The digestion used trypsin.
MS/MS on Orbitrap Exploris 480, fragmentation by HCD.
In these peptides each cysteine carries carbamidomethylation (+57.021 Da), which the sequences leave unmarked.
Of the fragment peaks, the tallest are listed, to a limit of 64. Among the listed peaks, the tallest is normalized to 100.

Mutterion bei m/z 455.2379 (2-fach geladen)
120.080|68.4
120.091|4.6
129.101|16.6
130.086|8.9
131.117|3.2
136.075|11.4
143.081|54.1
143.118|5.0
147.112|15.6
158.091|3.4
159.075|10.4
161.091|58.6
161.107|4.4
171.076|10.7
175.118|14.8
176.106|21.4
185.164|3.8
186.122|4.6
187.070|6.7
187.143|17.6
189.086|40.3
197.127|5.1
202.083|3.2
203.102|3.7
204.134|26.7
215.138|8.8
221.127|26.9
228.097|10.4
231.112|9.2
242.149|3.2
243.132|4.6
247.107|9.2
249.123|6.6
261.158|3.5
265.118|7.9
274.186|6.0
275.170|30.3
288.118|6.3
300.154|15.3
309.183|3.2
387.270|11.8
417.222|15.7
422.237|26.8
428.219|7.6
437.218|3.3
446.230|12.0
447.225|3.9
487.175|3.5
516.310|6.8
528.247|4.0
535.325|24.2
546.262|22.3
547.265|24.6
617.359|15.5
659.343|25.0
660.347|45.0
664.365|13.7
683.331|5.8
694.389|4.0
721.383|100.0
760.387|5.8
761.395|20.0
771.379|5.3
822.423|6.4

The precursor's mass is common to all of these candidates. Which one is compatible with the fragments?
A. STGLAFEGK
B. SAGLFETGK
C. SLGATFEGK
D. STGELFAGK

D fits best. Matched b and y ions stand at 6 for A, 5 for B, 3 for C and 9 for D.

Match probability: 0.99
Explained peaks: Imm-F 120.08, y1-H2O 129.10, y1-NH3 130.09, y1 147.11, int. TG 159.08, a2 161.09, b2-H2O 171.08, y2-H2O 186.12, int. GE 187.07, b2 189.09, y2 204.13, int. EL-CO 215.14, b3-H2O 228.10, int. EL 243.13, int. LF 261.16, y3 275.17, int. TGE 288.12, int. GEL 300.15, y4 422.24, prec-H2O^2 446.23, int. GELF 447.23, y5 535.33, y6 664.37, y7 721.38, y8 822.42